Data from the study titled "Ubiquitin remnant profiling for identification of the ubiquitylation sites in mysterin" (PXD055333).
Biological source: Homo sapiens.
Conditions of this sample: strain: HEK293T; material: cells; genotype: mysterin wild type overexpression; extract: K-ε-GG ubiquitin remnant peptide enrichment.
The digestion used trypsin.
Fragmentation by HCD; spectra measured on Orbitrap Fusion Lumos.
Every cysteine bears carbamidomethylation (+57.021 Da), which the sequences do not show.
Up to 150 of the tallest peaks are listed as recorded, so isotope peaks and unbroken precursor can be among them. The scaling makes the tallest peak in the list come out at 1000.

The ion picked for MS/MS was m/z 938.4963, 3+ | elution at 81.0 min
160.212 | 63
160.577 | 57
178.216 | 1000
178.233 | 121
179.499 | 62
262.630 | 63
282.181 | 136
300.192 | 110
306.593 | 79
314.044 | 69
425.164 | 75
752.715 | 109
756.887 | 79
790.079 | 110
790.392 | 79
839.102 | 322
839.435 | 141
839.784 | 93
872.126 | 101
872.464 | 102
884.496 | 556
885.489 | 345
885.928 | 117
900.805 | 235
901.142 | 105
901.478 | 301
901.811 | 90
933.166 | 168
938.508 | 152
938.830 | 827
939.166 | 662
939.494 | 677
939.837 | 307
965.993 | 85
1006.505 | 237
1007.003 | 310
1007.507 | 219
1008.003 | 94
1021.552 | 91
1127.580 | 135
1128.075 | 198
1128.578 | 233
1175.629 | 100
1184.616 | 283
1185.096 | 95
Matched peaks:
282.181: b3-H2O+
300.192: b3+
756.887: y12++
884.496: y7+
900.805: y20+++
901.142: y20+++ isotope
901.478: y20+++ 2nd isotope
901.811: y20+++ 3rd isotope
1006.505: y15++
1007.003: y15++ isotope
1007.507: y15++ 2nd isotope
1008.003: y15++ 3rd isotope
1021.552: y8+
1127.580: y16++
1128.075: y16++ isotope
1128.578: y16++ 2nd isotope
Sequence: LSVFLK[+114.0429]K[+114.0429]QEESQFHPLEWLAR
Confidence in the match: possible, 40%